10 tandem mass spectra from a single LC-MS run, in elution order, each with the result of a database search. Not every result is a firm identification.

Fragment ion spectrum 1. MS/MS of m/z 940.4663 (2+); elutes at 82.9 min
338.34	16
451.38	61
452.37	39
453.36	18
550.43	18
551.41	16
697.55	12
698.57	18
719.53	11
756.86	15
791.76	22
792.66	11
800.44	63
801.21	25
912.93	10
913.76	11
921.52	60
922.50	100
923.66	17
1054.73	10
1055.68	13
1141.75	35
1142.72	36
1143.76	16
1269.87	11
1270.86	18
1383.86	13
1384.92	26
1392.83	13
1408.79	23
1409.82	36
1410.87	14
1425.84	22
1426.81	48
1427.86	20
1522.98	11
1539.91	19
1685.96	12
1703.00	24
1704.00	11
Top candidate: GAFISNFSMTVDGKTFR selected as M+2
Reliability: 0.75
Not ruled out: something unlisted (0.25)
Matched peaks: [(1054.73, "y9"), (1141.75, "y10"), (1384.92, "y12-18"), (719.53, "b7-18"), (1539.91, "b15-17"), (1685.96, "b16-18"), (1270.86, "b12 or y11-18")]

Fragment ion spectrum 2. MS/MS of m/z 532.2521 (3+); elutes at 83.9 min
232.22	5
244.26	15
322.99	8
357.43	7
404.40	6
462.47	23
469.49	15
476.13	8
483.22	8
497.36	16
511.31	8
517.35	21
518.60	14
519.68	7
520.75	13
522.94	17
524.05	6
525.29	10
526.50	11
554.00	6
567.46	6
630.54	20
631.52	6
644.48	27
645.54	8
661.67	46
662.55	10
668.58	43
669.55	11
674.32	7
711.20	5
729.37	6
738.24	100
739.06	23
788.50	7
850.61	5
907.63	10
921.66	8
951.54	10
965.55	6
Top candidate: C(cam)VNHYGGYLC(pam)LPK
Reliability: 0.60
Not ruled out: something unlisted (0.40)
Matched peaks: [(244.26, "y2"), (357.43, "y3"), (644.48, "y5"), (322.99, "y5^2"), (404.40, "y6^2"), (921.66, "y8"), (668.58, "y11^2"), (511.31, "b4"), (674.32, "b5"), (788.50, "b7"), (951.54, "b8"), (476.13, "b8^2"), (232.22, "a2"), (526.50, "p-18^3"), (645.54, "y5 iso1")]

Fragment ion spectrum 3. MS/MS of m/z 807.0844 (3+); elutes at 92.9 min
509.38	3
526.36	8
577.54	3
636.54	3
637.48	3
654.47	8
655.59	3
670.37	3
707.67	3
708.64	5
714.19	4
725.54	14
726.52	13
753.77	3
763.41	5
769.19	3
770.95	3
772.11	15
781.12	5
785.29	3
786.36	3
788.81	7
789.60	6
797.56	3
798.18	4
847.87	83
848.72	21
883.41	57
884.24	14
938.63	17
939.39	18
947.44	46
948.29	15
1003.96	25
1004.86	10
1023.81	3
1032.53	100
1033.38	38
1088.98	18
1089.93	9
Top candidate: GGQIGLQAPGLSVSGPQ(deam)GHLESGSGK
Reliability: 0.65
Not ruled out: something unlisted (0.35)
Matched peaks: [(770.95, "y16^2"), (847.87, "y18^2"), (883.41, "y19^2"), (947.44, "y20^2"), (1003.96, "y21^2"), (1032.53, "y22^2"), (1088.98, "y23^2"), (526.36, "b6"), (654.47, "b7"), (725.54, "b8"), (797.56, "y8-17"), (938.63, "y20-18^2"), (509.38, "b6-17"), (637.48, "b7-17"), (655.59, "b7 iso1")]

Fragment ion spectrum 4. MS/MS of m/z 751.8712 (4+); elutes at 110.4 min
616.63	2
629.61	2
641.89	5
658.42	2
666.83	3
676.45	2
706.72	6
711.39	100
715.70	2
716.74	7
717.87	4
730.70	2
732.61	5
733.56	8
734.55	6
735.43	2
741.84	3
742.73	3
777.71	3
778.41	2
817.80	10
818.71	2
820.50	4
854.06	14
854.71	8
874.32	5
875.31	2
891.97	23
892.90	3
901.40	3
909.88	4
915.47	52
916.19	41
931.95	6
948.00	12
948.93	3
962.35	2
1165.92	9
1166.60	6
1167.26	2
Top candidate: YPALTKPEN(deam)QDIDWTLLEGETREER
Reliability: 0.15
Not ruled out: YPALTKPENQDIDWTLLEGETREER selected as M+1 (0.10); YPALTKPENQ(deam)DIDWTLLEGETREER (0.05); something unlisted (0.70)
Matched peaks under the best match: [(817.80, "y13^2"), (1165.92, "y19^2"), (854.06, "y21^3"), (891.97, "y22^3"), (915.47, "y23^3"), (948.00, "y24^3")]

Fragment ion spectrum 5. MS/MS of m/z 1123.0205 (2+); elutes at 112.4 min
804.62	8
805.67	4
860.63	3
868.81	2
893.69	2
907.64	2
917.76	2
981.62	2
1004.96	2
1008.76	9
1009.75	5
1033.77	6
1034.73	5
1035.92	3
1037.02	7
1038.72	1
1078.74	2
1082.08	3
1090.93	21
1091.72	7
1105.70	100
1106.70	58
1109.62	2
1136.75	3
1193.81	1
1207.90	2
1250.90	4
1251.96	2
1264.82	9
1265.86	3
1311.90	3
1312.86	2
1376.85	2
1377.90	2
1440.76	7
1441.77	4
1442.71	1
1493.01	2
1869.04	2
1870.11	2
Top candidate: not identified

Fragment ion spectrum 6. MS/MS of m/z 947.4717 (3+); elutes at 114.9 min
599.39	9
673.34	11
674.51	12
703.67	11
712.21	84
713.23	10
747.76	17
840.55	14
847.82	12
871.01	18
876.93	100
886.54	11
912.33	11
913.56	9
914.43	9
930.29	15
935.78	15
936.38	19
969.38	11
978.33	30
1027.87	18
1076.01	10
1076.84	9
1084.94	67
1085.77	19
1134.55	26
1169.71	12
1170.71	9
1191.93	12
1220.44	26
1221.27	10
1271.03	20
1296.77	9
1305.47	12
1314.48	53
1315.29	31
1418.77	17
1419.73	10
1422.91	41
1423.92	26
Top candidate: unknown

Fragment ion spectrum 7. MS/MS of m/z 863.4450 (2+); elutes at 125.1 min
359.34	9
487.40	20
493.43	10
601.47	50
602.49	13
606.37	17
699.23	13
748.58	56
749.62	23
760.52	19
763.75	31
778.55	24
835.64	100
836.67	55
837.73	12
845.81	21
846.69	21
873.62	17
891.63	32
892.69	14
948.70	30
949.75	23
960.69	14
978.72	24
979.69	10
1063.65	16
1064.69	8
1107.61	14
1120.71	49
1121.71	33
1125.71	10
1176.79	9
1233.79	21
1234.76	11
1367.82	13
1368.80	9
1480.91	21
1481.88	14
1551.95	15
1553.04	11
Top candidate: SLEYLD(cam)LSFNQIAR
Reliability: 0.75
Not ruled out: something unlisted (0.25)
Matched peaks: [(359.34, "y3"), (487.40, "y4"), (601.47, "y5"), (748.58, "y6"), (835.64, "y7"), (948.70, "y8"), (1120.71, "y9"), (1233.79, "y10"), (699.23, "y11^2"), (763.75, "y12^2"), (493.43, "b4"), (606.37, "b5"), (778.55, "b6"), (891.63, "b7"), (978.72, "b8"), (1125.71, "b9"), (1367.82, "b11"), (1480.91, "b12"), (1551.95, "b13"), (760.52, "b6-18"), (873.62, "b7-18"), (960.69, "b8-18"), (1107.61, "b9-18"), (602.49, "y5 iso1"), (749.62, "y6 iso1"), (836.67, "y7 iso1"), (892.69, "b7 iso1"), (949.75, "y8 iso1"), (979.69, "b8 iso1"), (1121.71, "y9 iso1"), (1234.76, "y10 iso1"), (1368.80, "b11 iso1"), (1481.88, "b12 iso1"), (1553.04, "b13 iso1")]

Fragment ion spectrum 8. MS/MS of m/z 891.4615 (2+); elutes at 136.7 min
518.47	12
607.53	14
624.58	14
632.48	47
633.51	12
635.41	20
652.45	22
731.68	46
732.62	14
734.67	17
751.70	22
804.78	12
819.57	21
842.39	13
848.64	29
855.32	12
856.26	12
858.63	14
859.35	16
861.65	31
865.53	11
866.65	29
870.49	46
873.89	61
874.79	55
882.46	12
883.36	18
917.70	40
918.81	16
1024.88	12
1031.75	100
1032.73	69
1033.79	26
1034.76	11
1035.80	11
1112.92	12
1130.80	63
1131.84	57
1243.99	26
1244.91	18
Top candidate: VND(-h2o)DIIVNWVNETLR
Reliability: 0.45
Not ruled out: VNDD(-h2o)IIVNWVNETLR (0.45); something unlisted (0.10)
The site of the modification is ambiguous.
Matched peaks under the best match: [(518.47, "y4"), (632.48, "y5"), (731.68, "y6"), (917.70, "y7"), (1031.75, "y8"), (1130.80, "y9"), (1243.99, "y10"), (842.39, "y14^2"), (652.45, "b6"), (751.70, "b7"), (865.53, "b8"), (635.41, "b6-17"), (734.67, "b7-17"), (848.64, "b8-17"), (624.58, "a6"), (882.46, "p-18^2"), (633.51, "y5 iso1"), (732.62, "y6 iso1"), (918.81, "y7 iso1"), (1032.73, "y8 iso1"), (1131.84, "y9 iso1"), (1244.91, "y10 iso1")]

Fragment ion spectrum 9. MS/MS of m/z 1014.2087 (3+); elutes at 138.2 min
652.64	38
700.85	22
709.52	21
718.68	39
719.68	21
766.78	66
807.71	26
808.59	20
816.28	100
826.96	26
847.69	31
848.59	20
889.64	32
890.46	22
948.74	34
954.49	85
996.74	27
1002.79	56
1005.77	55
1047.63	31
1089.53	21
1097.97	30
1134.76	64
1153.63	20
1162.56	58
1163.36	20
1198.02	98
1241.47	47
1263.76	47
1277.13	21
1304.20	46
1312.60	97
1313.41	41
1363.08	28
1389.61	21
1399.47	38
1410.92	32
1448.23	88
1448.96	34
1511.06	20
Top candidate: NLAVSQVVH(cam)KAVLDVFEEGTEASAATAVK
Reliability: 0.30
Not ruled out: NLAVSQVVHKAVLD(cam)VFEEGTEASAATAVK (0.15); NLAVSQVVHK(cam)AVLDVFEEGTEASAATAVK (0.15); (cam)-NLAVSQVVHKAVLDVFEEGTEASAATAVK (0.05); something unlisted (0.35)
The site of the modification is ambiguous.
Matched peaks under the best match: [(718.68, "y8"), (847.69, "y9"), (948.74, "y10"), (1134.76, "y12"), (1263.76, "y13"), (1410.92, "y14"), (652.64, "b12^2"), (766.78, "b14^2"), (816.28, "b15^2"), (889.64, "b16^2"), (954.49, "b17^2"), (1097.97, "b20^2"), (1162.56, "b21^2"), (1198.02, "b22^2"), (1241.47, "b23^2"), (1277.13, "b24^2"), (1312.60, "b25^2"), (1448.23, "b28^2"), (1389.61, "b27-18^2"), (1005.77, "y11 or b9"), (1363.08, "b26^2 or y26-18^2"), (719.68, "y8 iso1"), (848.59, "y9 iso1")]

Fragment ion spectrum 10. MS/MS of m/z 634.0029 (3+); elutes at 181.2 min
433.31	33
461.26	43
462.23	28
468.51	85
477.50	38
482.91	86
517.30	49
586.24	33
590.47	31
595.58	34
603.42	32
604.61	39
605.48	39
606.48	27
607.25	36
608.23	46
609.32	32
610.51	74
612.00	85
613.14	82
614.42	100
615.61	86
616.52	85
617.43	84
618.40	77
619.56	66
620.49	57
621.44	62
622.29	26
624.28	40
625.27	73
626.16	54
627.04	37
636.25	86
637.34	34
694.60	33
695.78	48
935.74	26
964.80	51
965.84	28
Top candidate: unidentified

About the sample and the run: Sample from Homo sapiens. 100 µg protein extract separated on 10% SDS-PAGE; each lane cut into 22 bands, in-gel trypsin digestion; label-free LC-MS/MS on LTQ or LTQ Orbitrap Velos. enzyme=trypsin. For these spectra the fragmentation method was CID. Expect fragment mass errors of up to 0.5 m/z.